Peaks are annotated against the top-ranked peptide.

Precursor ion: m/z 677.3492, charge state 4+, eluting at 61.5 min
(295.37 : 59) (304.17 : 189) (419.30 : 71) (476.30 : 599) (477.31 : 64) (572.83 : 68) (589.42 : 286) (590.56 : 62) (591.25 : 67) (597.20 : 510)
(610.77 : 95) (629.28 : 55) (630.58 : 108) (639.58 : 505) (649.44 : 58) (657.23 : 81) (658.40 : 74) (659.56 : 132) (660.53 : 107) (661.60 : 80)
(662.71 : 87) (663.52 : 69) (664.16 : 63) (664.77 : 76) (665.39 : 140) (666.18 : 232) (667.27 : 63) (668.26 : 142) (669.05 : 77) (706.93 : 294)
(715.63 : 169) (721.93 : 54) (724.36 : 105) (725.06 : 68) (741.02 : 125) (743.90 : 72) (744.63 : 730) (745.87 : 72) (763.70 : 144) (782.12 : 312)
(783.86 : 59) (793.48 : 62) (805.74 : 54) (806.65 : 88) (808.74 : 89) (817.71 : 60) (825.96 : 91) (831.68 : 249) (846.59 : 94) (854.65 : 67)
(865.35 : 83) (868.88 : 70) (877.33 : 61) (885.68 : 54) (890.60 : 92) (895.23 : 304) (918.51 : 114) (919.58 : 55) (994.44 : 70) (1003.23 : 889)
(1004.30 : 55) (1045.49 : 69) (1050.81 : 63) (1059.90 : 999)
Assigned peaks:
304.17,y2
419.30,y3
476.30,y4
589.42,y5
295.37,y5^2
639.58,y12^2
724.36,y14^2
782.12,y15^2
895.23,y17^2
597.20,y17^3
918.51,b8
743.90,b14^2
817.71,b15^2
1003.23,b19^2
1059.90,b20^2
763.70,b22^3
808.74,b15-H2O^2
890.60,a8
630.58,b11^2 or y12-H2O^2
715.63,b13^2 or y14-H2O^2
831.68,y7 or y23^3
865.35,y24^3 or b17-H2O^2
477.31,y4 isotope
590.56,y5 isotope
919.58,b8 isotope
Peptide candidates:
* LTNKIFSNPEDVAGFGGKEIIGDER: 0.99
Modified residues: none
Calculated monoisotopic mass: 2705.3661 Da
Precursor mass error: +0.6 ppm
Explained intensity: 60%
Cleavages seen: 11 of 24
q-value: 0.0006
Observed mass: 2705.368 Da
Order not fixed by the main ion series: L1-N8, P9-E10, V12-A13, G16-E19, E24-R25

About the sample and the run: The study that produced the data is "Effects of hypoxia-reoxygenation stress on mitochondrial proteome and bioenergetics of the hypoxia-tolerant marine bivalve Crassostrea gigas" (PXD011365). Organism: Magallana gigas. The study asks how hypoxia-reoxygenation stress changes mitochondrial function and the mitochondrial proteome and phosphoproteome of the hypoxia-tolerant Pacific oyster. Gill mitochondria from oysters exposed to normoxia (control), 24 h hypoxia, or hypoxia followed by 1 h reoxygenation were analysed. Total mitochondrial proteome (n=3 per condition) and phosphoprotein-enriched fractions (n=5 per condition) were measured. Sample details: material: gill mitochondria. Enzyme: trypsin. Ions fragmented via CID. MS2 resolution: low (0.5 m/z tolerance).